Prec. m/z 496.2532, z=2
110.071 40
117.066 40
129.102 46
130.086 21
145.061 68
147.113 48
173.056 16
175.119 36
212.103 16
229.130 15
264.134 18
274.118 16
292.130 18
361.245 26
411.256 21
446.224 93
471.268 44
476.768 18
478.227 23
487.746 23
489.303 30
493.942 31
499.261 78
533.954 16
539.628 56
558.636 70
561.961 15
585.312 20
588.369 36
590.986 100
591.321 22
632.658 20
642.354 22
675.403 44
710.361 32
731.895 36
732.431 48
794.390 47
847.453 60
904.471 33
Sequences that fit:
1. SGN(deam)GSVQTIK - 45%
2. SGN(deam)GSVQTLK - 45%
Measured neutral mass: 990.492 Da
Annotation (best match): 117.066 a2 | 129.102 y1-H2O | 130.086 y1-NH3 | 145.061 b2 | 147.113 y1 | 361.245 y3 | 487.746 parent-NH3^2+ | 489.303 y4 | 588.369 y5 | 675.403 y6 | 732.431 y7 | 847.453 y8 | 904.471 y9

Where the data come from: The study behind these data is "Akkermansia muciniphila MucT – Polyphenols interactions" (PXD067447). Organism of origin: Akkermansia muciniphila ATCC BAA-835. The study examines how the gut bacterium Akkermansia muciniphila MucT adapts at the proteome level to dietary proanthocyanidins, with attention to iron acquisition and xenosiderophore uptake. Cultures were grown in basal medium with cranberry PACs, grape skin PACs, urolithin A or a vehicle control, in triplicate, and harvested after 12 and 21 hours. The sample: strain: MucT (ATCC BAA-835); material: cells; medium: basal medium; treatment: vehicle control; time: 21 h. The peptides result from digestion with trypsin. These are HCD spectra acquired on Orbitrap Exploris 480.